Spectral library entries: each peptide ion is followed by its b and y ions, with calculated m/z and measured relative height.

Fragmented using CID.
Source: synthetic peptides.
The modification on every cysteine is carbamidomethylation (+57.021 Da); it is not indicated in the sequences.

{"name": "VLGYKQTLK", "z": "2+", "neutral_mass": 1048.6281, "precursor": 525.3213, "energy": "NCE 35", "ms2": [[213.160, 14, "b2"], [260.197, 3, "y2"], [270.181, 5, "b3"], [309.203, 1, "y5^2+"], [361.245, 4, "y3"], [390.734, 2, "y6^2+"], [419.245, 95, "y7^2+"], [433.245, 3, "b4"], [452.269, 3, "b8^2+"], [475.787, 94, "y8^2+"], [489.303, 13, "y4"], [561.340, 3, "b5"], [617.398, 21, "y5"], [689.398, 3, "b6"], [780.461, 9, "y6"], [790.446, 6, "b7"], [837.483, 100, "y7"], [903.530, 19, "b8"], [950.567, 4, "y8"]]}

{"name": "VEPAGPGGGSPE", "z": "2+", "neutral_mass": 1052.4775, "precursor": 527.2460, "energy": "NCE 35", "ms2": [[229.118, 13, "b2"], [245.113, 73, "y2"], [326.171, 4, "b3"], [332.145, 13, "y3"], [389.167, 28, "y4"], [397.208, 57, "b4"], [446.188, 26, "y5"], [454.230, 49, "b5"], [503.210, 30, "y6"], [551.282, 9, "b6"], [600.262, 65, "y7"], [608.304, 46, "b7"], [657.284, 92, "y8"], [665.325, 48, "b8"], [722.347, 19, "b9"], [728.321, 4, "y9"], [809.379, 100, "b10"], [825.374, 17, "y10"]]}

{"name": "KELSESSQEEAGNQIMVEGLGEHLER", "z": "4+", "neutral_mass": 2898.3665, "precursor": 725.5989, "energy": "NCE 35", "ms2": [[258.145, 3, "b2"], [337.671, 1, "b6^2+"], [370.688, 2, "y6^2+"], [371.229, 6, "b3"], [380.200, 2, "y10^3+"], [381.187, 1, "b7^2+"], [417.246, 2, "y3"], [427.230, 1, "y7^2+"], [445.217, 2, "b8^2+"], [455.741, 2, "y8^2+"], [458.261, 3, "b4"], [509.738, 6, "b9^2+"], [520.262, 5, "y9^2+"], [542.275, 4, "y14^3+"], [554.305, 2, "y4"], [561.282, 7, "y15^3+"], [569.796, 8, "y10^2+"], [574.259, 21, "b10^2+"], [584.961, 11, "y16^3+"], [587.304, 11, "b5"], [609.778, 22, "b11^2+"], [627.976, 5, "y17^3+"], [635.316, 17, "y11^2+"], [638.289, 7, "b12^2+"], [670.990, 6, "y18^3+"], [674.336, 11, "b6"], [683.347, 6, "y5"], [691.858, 29, "y12^2+"], [695.310, 9, "b13^2+"], [713.676, 12, "y19^3+"], [740.369, 3, "y6"], [742.687, 4, "y20^3+"], [755.888, 15, "y13^2+"], [759.339, 6, "b14^2+"], [761.368, 11, "b7"], [771.697, 5, "y21^3+"], [812.909, 21, "y14^2+"], [814.712, 3, "y22^3+"], [815.881, 8, "b15^2+"], [828.383, 3, "b23^3+"], [841.420, 100, "y15^2+"], [843.722, 9, "y23^3+"], [853.453, 5, "y7"], [876.939, 67, "y16^2+"], [881.402, 5, "b16^2+"], [889.426, 9, "b8"], [910.474, 4, "y8"], [924.431, 4, "y25^3+"], [941.460, 36, "y17^2+"], [995.457, 2, "b18^2+"], [1005.981, 29, "y18^2+"], [1018.469, 7, "b9"], [1070.010, 3, "y19^2+"], [1109.021, 2, "b21^2+"], [1147.511, 4, "b10"], [1218.548, 3, "b11"]]}

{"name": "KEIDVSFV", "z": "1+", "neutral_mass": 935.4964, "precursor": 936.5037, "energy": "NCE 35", "ms2": [[371.229, 10, "b3"], [451.255, 2, "y4"], [486.256, 26, "b4"], [585.324, 65, "b5"], [672.356, 37, "b6"], [679.366, 4, "y6"], [808.409, 2, "y7"], [819.425, 100, "b7"]]}

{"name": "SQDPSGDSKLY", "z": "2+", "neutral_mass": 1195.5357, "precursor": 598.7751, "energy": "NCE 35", "ms2": [[182.081, 7, "y1"], [216.098, 24, "b2"], [295.165, 12, "y2"], [313.163, 3, "y5^2+"], [331.125, 45, "b3"], [423.260, 5, "y3"], [428.178, 1, "b4"], [433.716, 7, "y8^2+"], [451.696, 1, "b9^2+"], [491.230, 19, "y9^2+"], [508.238, 28, "b10^2+"], [510.292, 15, "y4"], [515.210, 3, "b5"], [555.259, 3, "y10^2+"], [572.231, 16, "b6"], [625.319, 4, "y5"], [682.341, 8, "y6"], [687.258, 13, "b7"], [769.373, 6, "y7"], [774.290, 5, "b8"], [866.425, 100, "y8"], [902.385, 17, "b9"], [981.452, 58, "y9"], [1015.469, 22, "b10"]]}